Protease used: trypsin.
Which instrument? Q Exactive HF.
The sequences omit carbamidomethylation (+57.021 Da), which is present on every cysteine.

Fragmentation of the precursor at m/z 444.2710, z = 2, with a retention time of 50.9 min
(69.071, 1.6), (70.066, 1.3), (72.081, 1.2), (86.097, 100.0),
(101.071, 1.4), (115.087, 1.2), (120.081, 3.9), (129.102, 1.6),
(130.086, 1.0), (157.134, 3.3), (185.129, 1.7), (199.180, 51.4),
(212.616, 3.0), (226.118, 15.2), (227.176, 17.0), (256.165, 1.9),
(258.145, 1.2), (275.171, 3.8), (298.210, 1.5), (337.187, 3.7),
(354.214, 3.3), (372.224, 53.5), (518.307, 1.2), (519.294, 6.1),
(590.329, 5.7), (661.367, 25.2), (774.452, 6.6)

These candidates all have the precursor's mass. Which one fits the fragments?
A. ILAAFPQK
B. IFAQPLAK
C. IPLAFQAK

A, i.e. ILAAFPQK. Matched b and y ions: 8 for A, 1 for B and 1 for C.

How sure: 0.99
Matched peaks: 275.17 = y2 | 372.22 = y3 | 519.29 = y4 | 590.33 = y5 | 661.37 = y6 | 774.45 = y7 | 227.18 = b2 | 298.21 = b3 | 129.10 = y1-H2O | 130.09 = y1-NH3 | 258.15 = y2-NH3 | 354.21 = y3-H2O | 199.18 = a2 | 157.13 = int(LA-CO) | 185.13 = int(LA) | 226.12 = int(PQ) | 256.17 = int(LAA) | 70.07 = immonium P | 86.10 = immonium L/I | 101.07 = immonium Q | 120.08 = immonium F